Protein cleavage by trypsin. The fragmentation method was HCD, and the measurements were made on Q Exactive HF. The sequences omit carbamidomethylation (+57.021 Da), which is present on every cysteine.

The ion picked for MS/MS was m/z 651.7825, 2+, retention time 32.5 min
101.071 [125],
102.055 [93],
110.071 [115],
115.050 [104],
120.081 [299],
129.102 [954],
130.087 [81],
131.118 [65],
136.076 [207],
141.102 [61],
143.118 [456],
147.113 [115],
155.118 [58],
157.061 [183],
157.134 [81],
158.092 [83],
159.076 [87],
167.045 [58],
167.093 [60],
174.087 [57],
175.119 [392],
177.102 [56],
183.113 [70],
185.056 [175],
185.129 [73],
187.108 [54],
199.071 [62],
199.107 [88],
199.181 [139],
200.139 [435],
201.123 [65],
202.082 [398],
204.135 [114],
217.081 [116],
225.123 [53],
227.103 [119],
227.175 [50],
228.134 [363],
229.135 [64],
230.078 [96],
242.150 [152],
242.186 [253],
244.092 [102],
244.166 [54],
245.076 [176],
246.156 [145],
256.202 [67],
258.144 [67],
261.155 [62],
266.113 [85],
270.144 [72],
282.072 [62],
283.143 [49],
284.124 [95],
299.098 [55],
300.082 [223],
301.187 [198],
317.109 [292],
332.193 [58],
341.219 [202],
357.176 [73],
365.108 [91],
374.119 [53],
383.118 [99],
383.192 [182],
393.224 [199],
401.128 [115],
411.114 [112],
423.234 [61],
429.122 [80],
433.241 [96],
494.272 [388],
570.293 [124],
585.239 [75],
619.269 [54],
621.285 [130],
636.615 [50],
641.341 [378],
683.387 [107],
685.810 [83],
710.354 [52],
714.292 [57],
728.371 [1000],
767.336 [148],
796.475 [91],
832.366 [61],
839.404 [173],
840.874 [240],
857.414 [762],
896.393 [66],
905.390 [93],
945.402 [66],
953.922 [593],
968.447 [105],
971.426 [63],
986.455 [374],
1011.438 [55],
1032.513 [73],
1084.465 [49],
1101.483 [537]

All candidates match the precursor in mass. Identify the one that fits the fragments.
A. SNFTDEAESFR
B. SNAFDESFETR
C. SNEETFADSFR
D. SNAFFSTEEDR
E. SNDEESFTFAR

E, peptide SNDEESFTFAR. Matched b and y fragment ions: 3 for A, 3 for B, 3 for C, 3 for D and 11 for E.

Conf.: 99%
Peak labels:
* 175.119 = y1
* 246.156 = y2
* 393.224 = y3
* 494.272 = y4
* 641.341 = y5
* 728.371 = y6
* 857.414 = y7
* 986.455 = y8
* 1101.483 = y9
* 202.082 = b2
* 317.109 = b3
* 158.092 = y1-NH3
* 710.354 = y6-H2O
* 839.404 = y7-H2O
* 968.447 = y8-H2O
* 1084.465 = y9-NH3
* 185.056 = b2-NH3
* 299.098 = b3-H2O
* 300.082 = b3-NH3
* 429.122 = b4-NH3
* 174.087 = a2
* 374.119 = DEE internal
* 102.055 = immonium E
* 120.081 = immonium F